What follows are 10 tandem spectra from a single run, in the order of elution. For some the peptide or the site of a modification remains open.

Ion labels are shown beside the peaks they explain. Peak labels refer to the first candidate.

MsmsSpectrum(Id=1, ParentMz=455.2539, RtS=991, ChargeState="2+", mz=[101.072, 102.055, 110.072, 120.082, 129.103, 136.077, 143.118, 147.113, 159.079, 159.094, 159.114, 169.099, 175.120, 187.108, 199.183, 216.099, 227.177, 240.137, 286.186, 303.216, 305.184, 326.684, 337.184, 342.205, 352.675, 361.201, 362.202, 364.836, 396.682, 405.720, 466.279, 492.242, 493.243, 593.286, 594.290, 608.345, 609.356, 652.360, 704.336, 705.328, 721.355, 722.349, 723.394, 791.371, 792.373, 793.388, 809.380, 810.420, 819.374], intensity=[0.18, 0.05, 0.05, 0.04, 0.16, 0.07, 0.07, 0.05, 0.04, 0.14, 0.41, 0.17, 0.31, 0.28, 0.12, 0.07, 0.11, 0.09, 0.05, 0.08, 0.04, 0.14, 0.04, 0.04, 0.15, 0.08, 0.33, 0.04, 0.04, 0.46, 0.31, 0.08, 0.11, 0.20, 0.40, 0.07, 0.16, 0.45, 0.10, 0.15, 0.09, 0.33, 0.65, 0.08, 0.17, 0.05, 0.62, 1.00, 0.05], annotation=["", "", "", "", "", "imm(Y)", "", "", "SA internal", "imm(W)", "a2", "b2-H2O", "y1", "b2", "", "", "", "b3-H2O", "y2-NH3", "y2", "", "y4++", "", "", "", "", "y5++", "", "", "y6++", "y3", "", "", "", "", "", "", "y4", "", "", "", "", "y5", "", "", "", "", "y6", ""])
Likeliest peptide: VSAWYKR, 0.99
Bond coverage: 6 of 6; Peptide ends: one end was not made by the enzyme

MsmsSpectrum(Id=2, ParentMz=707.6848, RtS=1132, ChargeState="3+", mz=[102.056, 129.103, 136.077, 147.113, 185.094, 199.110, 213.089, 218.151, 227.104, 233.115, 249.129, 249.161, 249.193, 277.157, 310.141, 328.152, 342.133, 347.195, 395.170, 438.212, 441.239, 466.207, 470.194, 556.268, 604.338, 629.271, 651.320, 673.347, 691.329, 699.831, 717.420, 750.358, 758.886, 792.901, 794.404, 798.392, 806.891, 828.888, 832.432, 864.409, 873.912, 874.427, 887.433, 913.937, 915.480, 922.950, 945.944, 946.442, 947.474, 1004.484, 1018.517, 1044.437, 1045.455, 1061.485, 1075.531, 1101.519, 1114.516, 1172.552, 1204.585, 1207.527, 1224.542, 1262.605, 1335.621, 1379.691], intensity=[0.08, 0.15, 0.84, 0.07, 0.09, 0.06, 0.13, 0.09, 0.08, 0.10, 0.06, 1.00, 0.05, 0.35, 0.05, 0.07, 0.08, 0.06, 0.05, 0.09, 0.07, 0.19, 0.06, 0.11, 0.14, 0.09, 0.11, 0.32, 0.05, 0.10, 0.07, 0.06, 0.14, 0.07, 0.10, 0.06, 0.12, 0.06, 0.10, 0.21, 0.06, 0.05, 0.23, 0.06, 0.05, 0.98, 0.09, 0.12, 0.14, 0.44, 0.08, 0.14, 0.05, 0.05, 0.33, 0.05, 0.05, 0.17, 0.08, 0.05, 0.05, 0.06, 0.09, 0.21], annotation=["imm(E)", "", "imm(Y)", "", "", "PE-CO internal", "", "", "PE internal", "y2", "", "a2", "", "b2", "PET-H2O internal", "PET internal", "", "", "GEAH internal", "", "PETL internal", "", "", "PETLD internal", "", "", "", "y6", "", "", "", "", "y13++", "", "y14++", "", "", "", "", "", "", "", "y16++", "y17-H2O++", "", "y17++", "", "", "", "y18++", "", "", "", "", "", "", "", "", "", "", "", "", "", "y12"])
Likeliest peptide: IYAGEAHPH[Oxidation]EAQKPETLDV, 0.30; else IYAGEAHP[Oxidation]HEAQKPETLDV, 0.10; else other, 0.60
Positional isomers that this scan does not fully resolve.

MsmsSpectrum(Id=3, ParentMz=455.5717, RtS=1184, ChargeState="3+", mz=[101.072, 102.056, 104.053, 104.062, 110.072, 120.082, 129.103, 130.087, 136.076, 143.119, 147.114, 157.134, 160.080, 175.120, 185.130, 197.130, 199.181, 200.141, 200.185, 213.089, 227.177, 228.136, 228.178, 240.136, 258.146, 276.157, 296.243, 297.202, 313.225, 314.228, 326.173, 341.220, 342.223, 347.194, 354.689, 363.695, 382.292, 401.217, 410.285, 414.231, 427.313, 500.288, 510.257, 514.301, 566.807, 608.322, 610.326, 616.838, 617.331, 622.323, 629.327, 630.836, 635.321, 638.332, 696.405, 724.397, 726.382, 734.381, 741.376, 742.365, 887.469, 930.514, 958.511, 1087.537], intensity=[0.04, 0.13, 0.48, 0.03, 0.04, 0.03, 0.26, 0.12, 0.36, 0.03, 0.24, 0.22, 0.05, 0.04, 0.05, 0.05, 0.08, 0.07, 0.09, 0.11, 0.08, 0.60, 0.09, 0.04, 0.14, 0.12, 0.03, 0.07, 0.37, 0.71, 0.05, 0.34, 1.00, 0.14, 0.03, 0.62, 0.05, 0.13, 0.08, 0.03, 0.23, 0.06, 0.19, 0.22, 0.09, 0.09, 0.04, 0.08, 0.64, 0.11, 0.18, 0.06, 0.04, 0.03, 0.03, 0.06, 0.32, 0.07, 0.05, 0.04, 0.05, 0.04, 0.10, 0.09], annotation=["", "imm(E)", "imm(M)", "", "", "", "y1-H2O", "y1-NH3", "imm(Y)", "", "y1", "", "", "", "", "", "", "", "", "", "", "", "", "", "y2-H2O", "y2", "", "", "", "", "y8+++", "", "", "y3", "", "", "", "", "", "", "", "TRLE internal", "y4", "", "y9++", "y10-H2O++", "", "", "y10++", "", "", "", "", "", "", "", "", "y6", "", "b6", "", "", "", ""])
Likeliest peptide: MTRLEQ[Ammonia-loss]IYAEK, 0.70; else other, 0.30

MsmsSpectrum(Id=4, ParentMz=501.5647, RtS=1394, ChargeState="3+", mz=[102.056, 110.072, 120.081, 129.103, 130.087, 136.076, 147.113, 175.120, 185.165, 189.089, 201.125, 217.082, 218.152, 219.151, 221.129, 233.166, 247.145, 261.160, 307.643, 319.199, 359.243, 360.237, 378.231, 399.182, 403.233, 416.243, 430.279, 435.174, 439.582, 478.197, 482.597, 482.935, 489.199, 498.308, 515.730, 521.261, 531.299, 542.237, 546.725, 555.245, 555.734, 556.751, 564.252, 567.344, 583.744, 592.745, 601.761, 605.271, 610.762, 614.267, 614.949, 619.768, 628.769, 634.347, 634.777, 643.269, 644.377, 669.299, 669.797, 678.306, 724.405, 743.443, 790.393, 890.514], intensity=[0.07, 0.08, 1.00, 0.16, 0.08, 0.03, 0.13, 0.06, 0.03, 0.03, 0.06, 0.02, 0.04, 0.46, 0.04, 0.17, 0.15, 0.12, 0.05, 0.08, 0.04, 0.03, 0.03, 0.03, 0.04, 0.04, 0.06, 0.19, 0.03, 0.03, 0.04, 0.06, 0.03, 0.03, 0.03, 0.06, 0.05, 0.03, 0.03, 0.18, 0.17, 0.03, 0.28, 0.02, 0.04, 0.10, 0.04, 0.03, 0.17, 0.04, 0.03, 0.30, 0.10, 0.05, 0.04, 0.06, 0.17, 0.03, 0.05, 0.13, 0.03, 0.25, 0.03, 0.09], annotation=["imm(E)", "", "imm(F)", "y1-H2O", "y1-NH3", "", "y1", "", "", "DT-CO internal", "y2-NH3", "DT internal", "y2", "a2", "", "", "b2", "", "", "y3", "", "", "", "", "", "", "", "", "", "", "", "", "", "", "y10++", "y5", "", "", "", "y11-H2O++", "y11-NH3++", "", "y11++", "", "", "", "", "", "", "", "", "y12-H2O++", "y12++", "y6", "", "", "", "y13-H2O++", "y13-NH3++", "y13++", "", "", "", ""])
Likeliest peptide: FVEPGSVDLSDTAK plus a calcium ion in place of two protons (+37.947 Da), site not determined, 0.90

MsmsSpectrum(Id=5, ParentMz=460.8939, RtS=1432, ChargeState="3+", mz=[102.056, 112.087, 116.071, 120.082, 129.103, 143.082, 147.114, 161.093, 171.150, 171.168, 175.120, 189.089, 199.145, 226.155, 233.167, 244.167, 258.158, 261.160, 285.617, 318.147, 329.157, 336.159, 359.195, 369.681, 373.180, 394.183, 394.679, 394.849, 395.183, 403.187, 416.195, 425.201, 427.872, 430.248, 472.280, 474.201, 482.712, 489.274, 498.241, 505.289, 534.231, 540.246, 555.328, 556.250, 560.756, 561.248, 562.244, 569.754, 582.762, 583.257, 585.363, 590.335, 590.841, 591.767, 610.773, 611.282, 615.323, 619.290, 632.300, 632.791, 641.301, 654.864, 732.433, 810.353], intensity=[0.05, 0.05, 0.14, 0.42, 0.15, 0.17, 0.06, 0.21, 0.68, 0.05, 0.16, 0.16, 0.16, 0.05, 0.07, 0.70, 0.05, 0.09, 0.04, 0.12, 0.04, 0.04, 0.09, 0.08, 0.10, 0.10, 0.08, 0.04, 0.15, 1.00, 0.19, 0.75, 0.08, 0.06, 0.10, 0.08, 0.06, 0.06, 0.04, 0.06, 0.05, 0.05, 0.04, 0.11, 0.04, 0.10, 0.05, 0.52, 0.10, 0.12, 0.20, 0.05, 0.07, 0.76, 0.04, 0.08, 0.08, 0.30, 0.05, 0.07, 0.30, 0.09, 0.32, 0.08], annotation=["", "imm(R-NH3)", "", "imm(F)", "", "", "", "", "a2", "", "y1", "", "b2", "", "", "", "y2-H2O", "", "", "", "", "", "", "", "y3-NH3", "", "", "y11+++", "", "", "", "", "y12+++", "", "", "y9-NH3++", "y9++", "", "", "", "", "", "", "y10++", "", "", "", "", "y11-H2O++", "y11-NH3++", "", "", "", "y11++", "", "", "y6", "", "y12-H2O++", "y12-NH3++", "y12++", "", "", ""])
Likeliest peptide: VVAFDPVAGPNTR and a calcium ion in place of two protons (+37.947 Da), position not fixed by the fragments, 0.90

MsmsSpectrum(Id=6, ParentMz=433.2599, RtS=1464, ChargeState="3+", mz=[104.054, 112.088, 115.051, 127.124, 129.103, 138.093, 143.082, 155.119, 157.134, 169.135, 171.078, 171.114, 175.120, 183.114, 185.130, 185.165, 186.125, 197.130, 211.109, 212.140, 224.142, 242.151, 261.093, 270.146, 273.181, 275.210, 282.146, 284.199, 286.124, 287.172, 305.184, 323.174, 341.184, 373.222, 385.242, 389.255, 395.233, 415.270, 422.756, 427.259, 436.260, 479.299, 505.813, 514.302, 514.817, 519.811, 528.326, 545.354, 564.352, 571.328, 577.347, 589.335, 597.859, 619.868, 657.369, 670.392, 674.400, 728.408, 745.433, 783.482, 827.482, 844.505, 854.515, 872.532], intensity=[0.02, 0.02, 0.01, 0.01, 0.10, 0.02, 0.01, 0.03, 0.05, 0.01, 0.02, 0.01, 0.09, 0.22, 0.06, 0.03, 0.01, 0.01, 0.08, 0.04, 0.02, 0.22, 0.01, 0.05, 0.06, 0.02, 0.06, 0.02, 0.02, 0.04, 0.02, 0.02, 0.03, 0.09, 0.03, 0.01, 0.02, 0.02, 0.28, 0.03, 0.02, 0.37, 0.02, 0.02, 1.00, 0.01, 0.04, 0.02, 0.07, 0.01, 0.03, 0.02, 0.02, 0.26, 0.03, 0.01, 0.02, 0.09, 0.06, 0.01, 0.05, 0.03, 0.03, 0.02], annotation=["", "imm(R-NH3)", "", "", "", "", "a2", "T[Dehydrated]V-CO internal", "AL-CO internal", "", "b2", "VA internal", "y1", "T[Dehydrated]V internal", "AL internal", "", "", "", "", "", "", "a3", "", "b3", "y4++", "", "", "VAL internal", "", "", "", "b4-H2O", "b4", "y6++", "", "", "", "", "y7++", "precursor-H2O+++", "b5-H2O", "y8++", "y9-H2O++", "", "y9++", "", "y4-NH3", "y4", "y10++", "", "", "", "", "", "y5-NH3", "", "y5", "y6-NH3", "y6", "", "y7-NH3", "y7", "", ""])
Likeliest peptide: ST[Dehydrated]VALVAETLRR, 0.55; else S[Dehydrated]TVALVAETLRR, 0.35
Positional isomers that this scan does not fully resolve.

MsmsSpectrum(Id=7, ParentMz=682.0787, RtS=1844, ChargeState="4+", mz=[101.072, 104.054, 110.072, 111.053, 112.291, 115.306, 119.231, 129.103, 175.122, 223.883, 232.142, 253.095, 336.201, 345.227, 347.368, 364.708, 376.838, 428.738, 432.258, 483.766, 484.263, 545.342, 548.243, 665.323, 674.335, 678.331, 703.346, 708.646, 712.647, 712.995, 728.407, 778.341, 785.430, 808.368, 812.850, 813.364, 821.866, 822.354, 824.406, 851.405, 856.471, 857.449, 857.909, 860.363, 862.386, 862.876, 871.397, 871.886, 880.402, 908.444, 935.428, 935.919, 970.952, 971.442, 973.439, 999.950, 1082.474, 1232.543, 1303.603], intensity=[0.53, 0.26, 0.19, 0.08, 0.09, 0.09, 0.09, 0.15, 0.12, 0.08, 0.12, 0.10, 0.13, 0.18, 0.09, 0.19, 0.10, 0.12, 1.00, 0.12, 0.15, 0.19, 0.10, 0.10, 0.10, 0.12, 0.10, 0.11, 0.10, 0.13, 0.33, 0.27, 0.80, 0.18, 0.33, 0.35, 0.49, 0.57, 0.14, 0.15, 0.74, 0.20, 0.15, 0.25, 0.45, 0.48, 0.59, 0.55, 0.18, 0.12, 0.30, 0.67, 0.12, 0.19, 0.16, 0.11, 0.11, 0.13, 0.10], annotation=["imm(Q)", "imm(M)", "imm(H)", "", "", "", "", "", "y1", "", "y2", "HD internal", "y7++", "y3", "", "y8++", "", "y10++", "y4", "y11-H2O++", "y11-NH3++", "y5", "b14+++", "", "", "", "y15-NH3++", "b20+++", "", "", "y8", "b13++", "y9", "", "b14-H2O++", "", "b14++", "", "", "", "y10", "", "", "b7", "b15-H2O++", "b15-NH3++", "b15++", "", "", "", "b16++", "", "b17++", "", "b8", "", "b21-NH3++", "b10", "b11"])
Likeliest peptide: MDNDRDLLQMAHDSVQAGGS[Dehydrated]GLSIGR, 0.85; else other, 0.15
Bond coverage: 17 of 25

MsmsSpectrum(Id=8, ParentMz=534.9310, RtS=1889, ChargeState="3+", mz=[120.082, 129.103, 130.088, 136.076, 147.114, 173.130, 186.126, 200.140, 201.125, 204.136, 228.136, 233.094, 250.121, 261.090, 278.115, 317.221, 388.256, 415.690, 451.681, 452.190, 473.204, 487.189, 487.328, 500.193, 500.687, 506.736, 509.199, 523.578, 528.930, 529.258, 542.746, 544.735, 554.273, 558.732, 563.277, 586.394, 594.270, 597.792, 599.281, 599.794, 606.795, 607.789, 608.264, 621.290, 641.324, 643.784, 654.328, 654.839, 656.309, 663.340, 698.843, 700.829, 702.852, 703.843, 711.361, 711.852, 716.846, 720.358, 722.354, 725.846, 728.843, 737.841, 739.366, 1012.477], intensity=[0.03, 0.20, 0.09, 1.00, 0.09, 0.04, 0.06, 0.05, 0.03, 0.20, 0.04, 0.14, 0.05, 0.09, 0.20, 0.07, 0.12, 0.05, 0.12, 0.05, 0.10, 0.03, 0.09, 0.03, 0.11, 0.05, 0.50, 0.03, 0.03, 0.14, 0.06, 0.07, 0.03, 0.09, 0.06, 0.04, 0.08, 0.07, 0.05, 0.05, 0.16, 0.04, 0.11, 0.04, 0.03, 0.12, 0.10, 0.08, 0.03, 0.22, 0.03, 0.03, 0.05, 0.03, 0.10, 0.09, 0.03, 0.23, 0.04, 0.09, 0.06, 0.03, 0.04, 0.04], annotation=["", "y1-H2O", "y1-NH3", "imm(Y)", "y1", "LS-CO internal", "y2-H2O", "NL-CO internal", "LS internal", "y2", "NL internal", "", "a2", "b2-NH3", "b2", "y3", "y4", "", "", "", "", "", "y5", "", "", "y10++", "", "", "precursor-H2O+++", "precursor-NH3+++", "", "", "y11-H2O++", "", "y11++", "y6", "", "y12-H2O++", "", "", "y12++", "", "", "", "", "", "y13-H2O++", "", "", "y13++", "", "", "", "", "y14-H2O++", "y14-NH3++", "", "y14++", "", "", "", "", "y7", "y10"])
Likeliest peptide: YNLSLTGDDVVALGK plus a calcium ion in place of two protons (+37.947 Da), site not determined, 0.90

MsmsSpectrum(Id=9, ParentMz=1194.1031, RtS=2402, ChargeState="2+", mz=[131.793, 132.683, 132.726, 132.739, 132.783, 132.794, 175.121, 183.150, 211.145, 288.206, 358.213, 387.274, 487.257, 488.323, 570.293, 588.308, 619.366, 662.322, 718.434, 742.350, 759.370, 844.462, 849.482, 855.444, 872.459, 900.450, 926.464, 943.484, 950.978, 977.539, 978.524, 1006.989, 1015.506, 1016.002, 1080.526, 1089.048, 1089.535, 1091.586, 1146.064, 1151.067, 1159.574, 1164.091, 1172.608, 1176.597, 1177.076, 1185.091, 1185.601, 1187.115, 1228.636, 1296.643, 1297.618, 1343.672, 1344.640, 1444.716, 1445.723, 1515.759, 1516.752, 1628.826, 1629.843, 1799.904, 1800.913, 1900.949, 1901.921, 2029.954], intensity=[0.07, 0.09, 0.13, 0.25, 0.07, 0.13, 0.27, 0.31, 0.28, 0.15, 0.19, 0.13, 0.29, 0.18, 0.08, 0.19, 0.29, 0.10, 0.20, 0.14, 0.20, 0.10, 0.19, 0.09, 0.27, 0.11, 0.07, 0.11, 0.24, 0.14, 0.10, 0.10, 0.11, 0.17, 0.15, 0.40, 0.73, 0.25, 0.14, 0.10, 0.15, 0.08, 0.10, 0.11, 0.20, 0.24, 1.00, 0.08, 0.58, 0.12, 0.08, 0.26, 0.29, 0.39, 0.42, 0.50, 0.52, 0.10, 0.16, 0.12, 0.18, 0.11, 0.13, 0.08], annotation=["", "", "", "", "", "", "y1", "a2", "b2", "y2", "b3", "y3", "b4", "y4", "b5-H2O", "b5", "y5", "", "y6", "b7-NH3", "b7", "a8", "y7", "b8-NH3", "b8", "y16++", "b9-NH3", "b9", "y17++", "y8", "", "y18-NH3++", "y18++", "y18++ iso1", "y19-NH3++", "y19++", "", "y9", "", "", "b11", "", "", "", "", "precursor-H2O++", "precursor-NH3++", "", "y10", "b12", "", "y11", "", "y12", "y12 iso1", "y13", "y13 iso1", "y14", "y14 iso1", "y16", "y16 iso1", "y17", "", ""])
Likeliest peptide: PIFETGNLATDHNQMVMTVLR, 0.99
Bond coverage: 18 of 20; Peptide ends: one end was not made by the enzyme

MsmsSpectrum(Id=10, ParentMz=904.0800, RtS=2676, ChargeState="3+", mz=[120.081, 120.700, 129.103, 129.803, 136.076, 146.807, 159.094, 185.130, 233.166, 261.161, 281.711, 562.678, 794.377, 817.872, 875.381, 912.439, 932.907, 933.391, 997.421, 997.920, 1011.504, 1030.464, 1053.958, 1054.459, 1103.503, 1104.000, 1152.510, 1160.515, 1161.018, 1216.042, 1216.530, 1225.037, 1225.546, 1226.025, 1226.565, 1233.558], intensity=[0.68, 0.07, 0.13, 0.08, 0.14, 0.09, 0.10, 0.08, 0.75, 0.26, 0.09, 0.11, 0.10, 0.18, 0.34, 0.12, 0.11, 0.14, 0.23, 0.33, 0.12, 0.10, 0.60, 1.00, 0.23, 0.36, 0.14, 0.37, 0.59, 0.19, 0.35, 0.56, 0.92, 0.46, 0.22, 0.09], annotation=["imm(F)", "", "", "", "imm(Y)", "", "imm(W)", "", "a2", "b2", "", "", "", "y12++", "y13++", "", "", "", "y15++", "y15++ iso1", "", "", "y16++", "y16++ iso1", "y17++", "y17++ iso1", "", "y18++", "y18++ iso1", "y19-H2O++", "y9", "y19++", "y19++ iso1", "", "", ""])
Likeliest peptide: FLENVLEDDRFDWANFNRYMD as its M+1 isotope, 0.90
Bond coverage: 8 of 20

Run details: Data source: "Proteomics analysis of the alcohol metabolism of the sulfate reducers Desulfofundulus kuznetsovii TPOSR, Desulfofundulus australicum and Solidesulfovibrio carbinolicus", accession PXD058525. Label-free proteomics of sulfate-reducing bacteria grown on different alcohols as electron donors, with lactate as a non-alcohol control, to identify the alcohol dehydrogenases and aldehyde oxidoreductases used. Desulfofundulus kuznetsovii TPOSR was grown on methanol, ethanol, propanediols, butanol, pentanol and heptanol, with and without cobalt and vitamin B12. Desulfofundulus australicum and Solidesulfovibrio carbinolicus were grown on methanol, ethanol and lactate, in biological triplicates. Experimental condition: material: cells; genotype: wild type; treatment: electron donor: ethanol; dose: 20 mM; medium: sulfate basal medium with cobalt and vitamin B12; time: mid-exponential phase. Protease used: trypsin. Instrument: Orbitrap Exploris 480, HCD.